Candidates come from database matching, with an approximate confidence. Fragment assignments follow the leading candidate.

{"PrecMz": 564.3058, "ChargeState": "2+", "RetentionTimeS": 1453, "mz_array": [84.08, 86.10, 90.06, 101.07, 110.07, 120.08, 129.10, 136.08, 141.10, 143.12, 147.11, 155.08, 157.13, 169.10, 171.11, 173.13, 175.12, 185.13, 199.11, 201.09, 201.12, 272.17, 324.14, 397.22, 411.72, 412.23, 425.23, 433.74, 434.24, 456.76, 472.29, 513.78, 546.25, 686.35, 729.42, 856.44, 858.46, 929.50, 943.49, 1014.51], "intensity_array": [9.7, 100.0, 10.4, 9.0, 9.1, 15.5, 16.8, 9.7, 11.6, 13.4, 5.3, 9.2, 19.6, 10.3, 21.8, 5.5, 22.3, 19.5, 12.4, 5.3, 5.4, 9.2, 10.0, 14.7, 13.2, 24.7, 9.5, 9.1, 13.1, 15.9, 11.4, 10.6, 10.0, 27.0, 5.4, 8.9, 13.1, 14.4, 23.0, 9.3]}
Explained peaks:
  175.12 y1 +R
  729.42 y6
  858.46 y7 +E
  929.50 y8 +A
  513.78 y9++ +P
  199.11 b2 +TP
  171.11 a2
  86.10 immonium L/I
  101.07 immonium Q
Assignment: TPAEEAILQR, good, 95%
PTMs: none
Elemental formula: C48H82N14O17
Monoisotopic mass: 1126.5982 Da
Explained intensity: 35%
Bond coverage: 5 of 9
Protein match: Uncharacterized protein (MXAN_1149, Q1DD64)
Residues: 93-102
Organism: Myxococcus xanthus
Precursor neutral mass: 1126.597 Da

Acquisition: Material from Myxococcus xanthus DK 1622 was analysed. Experimental condition: strain: DK1622 derivative. Protease used: trypsin. MS/MS acquired on Q Exactive.